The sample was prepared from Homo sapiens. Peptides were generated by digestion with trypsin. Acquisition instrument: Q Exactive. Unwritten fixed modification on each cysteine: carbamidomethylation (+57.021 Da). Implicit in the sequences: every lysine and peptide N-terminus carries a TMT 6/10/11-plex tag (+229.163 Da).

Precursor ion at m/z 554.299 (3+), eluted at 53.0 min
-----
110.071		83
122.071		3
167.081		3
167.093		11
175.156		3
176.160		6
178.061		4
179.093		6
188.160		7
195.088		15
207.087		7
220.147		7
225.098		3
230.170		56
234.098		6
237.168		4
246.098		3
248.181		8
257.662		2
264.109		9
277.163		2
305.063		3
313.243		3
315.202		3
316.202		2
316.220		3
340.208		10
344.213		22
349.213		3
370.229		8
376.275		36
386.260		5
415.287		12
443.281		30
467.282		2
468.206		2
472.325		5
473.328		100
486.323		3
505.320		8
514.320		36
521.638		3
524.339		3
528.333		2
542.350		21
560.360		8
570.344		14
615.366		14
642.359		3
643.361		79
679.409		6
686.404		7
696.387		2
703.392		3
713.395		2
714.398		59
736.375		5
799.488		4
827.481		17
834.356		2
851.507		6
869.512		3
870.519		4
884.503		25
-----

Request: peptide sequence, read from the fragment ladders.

Precursor (3+) at m/z 554.299: neutral mass 1659.875 Da.

Beginning at a proton (1.007), read the b ions from the N-terminus:
b1 344.213: +343.206 = N with the terminal +229.16
b2 443.281: +99.068 = V
b3 514.320: +71.039 = A
b4 643.361: +129.041 = E
b5 714.398: +71.037 = A
b6 827.481: +113.083 = L/I
b7 884.503: +57.022 = G
The whole peptide (MH+ - H2O) lies 758.37 above the last b ion, matching residues not identified by this step

Together the steps give NVAEALG(758.37 Da), with each open stretch written as its mass. Leu and Ile weigh the same, so both are written L.

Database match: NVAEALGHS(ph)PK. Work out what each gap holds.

HS(ph)PK(tmt) weighs 758.368, for the gap of 758.37.
Its calculated mass is 1659.875 Da, and the precursor gives 1659.875.

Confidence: firm
Fragment annotation: 110.071 is imm. H, 167.093 is GH-CO internal, 195.088 is GH internal, 230.170 is tag ion, 237.168 is y2²⁺, 305.063 is HS(ph) internal, 316.220 is a1, 340.208 is y4-H3PO4²⁺, 344.213 is b1, 376.275 is y1, 415.287 is a2, 443.281 is b2, 473.328 is y2, 486.323 is a3, 514.320 is b3, 521.638 is prec-H3PO4³⁺, 542.350 is y3-H3PO4, 615.366 is a4, 643.361 is b4, 679.409 is y4-H3PO4, 686.404 is a5, 696.387 is b5-H2O, 714.398 is b5, 799.488 is a6, 827.481 is b6, 884.503 is b7